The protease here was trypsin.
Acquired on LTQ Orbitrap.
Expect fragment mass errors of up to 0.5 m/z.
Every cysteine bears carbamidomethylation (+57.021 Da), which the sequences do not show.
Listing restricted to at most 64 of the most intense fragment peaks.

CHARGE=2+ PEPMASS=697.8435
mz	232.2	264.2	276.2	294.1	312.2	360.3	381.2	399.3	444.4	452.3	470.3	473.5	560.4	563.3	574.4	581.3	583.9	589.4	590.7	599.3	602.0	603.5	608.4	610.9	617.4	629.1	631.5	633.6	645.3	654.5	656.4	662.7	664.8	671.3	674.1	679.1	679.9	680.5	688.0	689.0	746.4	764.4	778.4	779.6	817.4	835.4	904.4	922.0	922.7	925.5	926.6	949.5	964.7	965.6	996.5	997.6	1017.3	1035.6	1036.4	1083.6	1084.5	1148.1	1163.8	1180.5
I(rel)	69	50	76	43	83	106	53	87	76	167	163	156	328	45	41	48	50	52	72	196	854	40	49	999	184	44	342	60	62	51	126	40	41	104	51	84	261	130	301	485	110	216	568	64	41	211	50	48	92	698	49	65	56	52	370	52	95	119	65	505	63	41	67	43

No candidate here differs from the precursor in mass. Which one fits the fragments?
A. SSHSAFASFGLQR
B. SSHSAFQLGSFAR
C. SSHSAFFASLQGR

C fits best.

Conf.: 99%
Fragment annotation: 232.2 is y(2) | 294.1 is b(3)-H2O | 312.2 is b(3) | 360.3 is y(3) | 381.2 is b(4)-H2O | 399.3 is b(4) | 452.3 is b(5)-H2O | 470.3 is b(5) | 473.5 is y(4) | 560.4 is y(5) | 599.3 is b(6)-H2O | 602.0 is y(11)-H2O++ or b(12)-H2O++ | 610.9 is y(11)++ or b(12)++ | 617.4 is b(6) | 631.5 is y(6) | 654.5 is y(12)++ | 689.0 is precursor-H2O++ | 746.4 is b(7)-H2O | 764.4 is b(7) | 778.4 is y(7) | 817.4 is b(8)-H2O | 835.4 is b(8) | 904.4 is b(9)-H2O | 925.5 is y(8) | 926.6 is y(8) iso1 | 996.5 is y(9) | 997.6 is y(9) iso1 | 1035.6 is b(10) | 1036.4 is b(10) iso1 | 1083.6 is y(10) | 1084.5 is y(10) iso1 | 1163.8 is b(11)